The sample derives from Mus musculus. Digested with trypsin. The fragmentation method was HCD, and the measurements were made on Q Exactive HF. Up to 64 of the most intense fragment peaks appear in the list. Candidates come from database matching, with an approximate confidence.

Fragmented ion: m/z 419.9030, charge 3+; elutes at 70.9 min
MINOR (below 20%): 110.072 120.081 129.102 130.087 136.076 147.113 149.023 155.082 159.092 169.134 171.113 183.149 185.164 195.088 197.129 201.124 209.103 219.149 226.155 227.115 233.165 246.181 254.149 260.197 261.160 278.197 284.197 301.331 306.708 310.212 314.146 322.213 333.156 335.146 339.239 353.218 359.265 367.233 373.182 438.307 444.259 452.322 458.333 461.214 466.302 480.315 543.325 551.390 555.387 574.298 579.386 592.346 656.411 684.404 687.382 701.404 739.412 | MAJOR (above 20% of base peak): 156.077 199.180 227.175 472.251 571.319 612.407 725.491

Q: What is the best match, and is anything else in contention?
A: RSEVVILFSAH [confident]

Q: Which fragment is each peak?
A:
y1 +H 156.08
y2 +A 227.12
y3 +S 314.15
y4 +F 461.21
y5 +L 574.30
y6 +I 687.38
b3 +RSE 373.18
b4 +V 472.25
b5 +V 571.32
b6 +I 684.40
y2-H2O 209.10
a4 444.26
a5 543.33
a6 656.41
imm(H) 110.07
imm(F) 120.08